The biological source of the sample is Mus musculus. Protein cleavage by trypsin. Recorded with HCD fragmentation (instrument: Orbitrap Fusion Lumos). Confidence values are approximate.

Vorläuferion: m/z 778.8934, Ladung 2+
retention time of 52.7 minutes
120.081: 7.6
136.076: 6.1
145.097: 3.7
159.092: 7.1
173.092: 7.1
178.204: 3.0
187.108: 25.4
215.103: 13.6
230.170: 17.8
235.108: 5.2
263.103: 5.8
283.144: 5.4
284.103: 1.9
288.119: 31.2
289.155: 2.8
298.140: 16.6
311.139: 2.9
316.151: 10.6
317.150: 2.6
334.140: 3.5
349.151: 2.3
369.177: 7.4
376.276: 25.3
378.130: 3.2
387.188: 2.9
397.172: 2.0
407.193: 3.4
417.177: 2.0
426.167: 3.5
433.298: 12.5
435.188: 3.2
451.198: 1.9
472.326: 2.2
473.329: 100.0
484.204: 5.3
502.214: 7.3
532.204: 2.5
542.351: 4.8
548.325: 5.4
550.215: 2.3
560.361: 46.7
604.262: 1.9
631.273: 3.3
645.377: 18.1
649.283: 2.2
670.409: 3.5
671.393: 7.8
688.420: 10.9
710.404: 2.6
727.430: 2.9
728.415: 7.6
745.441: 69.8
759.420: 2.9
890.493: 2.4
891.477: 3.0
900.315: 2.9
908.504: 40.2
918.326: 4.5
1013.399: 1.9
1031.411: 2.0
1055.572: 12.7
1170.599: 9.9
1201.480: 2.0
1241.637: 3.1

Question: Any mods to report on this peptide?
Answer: Yes, the peptide carries a TMT 6/10/11-plex tag on K12.

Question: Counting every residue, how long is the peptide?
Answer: It has 12 residues.

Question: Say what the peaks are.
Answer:
376.276: y1
473.329: y2
560.361: y3
688.420: y4
745.441: y5
908.504: y6
1055.572: y7
1170.599: y8
1241.637: y9
215.103: b2
316.151: b3
387.188: b4
502.214: b5
649.283: b6
542.351: y3-H2O
670.409: y4-H2O
671.393: y4-NH3
727.430: y5-H2O
728.415: y5-NH3
890.493: y6-H2O
891.477: y6-NH3
298.140: b3-H2O
369.177: b4-H2O
484.204: b5-H2O
631.273: b6-H2O
187.108: a2
145.097: int(TA-CO)
173.092: int(TA)
235.108: int(DF-CO)
263.103: int(DF)
283.144: int(FY-CO)
288.119: int(TAD)
311.139: int(FY)
334.140: int(ADF)
349.151: int(YGQ)
426.167: int(DFY)
435.188: int(TADF)
120.081: imm F
136.076: imm Y
230.170: tag ion

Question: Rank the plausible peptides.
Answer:
1) DVTADFYGQSPK[TMT6plex] - confident

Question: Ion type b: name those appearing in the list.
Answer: b2, b3, b4, b5 and b6.

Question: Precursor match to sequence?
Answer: Calculated m/z: 778.8933; error: +0.1 ppm.

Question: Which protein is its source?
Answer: Dipeptidyl peptidase 2 (Dpp7, Q9ET22), residues 214 to 225.